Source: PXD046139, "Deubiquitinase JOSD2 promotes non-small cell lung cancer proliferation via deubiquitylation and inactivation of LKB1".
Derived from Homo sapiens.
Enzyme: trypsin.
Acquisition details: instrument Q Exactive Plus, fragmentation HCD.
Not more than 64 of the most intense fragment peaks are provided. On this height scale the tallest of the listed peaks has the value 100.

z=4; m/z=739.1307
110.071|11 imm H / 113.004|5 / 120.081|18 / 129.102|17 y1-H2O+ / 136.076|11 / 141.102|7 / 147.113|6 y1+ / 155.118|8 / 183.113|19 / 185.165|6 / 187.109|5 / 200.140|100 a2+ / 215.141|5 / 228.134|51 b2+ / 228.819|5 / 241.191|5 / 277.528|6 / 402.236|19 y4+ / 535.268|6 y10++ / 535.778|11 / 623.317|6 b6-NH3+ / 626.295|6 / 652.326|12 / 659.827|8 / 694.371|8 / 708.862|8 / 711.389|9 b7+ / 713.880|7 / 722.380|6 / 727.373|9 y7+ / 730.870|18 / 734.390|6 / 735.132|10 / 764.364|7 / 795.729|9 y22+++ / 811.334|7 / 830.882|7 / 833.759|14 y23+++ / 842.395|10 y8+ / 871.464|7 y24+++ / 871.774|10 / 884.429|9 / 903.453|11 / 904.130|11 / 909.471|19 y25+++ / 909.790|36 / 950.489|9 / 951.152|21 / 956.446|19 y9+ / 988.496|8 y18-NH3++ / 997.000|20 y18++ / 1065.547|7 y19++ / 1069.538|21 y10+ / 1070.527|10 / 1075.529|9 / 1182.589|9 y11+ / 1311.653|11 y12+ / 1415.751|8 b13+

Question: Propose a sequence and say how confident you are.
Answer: {"NLNLNAALHPDEINIEILNDSHTPGTK": 0.99}

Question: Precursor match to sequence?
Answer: The m/z should be 739.1308 in theory, so the error is -0.1 ppm.

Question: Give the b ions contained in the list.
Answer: b2, b7 and b13.